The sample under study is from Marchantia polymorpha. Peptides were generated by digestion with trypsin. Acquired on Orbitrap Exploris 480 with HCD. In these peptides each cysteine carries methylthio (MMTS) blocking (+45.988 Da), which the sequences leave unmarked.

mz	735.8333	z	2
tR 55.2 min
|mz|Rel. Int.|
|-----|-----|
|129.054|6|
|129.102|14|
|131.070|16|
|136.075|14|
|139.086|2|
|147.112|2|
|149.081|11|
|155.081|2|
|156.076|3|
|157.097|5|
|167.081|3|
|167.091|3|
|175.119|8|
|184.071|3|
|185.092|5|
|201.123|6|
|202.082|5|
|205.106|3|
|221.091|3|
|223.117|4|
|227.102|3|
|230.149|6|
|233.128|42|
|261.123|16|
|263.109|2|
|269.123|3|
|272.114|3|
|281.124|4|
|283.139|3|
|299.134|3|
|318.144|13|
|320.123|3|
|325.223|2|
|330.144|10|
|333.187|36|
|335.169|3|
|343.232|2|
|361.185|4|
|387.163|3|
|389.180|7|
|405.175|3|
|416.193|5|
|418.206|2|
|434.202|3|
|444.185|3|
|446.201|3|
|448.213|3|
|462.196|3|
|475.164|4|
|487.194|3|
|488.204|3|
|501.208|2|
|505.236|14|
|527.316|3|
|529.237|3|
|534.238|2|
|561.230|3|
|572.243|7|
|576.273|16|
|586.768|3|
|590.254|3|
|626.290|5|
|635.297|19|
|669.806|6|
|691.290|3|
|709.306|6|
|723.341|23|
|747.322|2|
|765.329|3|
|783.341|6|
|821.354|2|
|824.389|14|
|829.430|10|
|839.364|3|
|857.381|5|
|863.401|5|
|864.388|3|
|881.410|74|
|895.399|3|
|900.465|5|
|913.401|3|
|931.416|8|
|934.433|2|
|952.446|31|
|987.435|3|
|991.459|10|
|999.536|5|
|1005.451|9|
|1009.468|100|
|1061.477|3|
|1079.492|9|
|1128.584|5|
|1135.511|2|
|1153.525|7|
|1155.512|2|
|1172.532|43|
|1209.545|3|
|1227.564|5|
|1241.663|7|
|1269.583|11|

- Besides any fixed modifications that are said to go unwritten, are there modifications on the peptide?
  No, none.

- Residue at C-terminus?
  Arginine [R].

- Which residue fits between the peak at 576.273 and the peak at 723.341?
  The step is 147.068; phenylalanine (F) has residue mass 147.068 and matches it.

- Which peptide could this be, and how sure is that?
  GGSPYGAGTFAGDGTR
Estimated confidence: 0.99
Other possibilities: n/a

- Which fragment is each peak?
  175.119: y1, 333.187: y3, 448.213: y4, 505.236: y5, 576.273: y6, 723.341: y7, 824.389: y8, 881.410: y9, 952.446: y10, 1009.468: y11, 1172.532: y12, 586.768: y12^2, 1269.583: y13, 635.297: y13^2, 202.082: b3, 299.134: b4, 462.196: b5, 590.254: b7, 895.399: b10, 488.204: y5-17, 863.401: y9-18, 864.388: y9-17, 934.433: y10-18, 991.459: y11-18, 1155.512: y12-17, 626.290: y13-18^2, 669.806: y14-18^2, 184.071: b3-18, 281.124: b4-18, 444.185: b5-18, 501.208: b6-18, 572.243: b7-18, 434.202: a5, 157.097: SP-28 internal, 167.081: SP-18 internal, 185.092: SP internal, 221.091: YG internal, 233.128: PY-28 internal, 261.123: PY internal, 318.144: PYG internal, 389.180: PYGA internal, 405.175: GSPY internal, 446.201: PYGAG internal, 136.075: imm. Y

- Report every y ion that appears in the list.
  y1, y3, y4, y5, y6, y7, y8, y9, y10, y11, y12 and y13.

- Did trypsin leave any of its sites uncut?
  No missed cleavages.

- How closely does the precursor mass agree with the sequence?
  The m/z calculates to 735.8340, so the error is -1.0 ppm.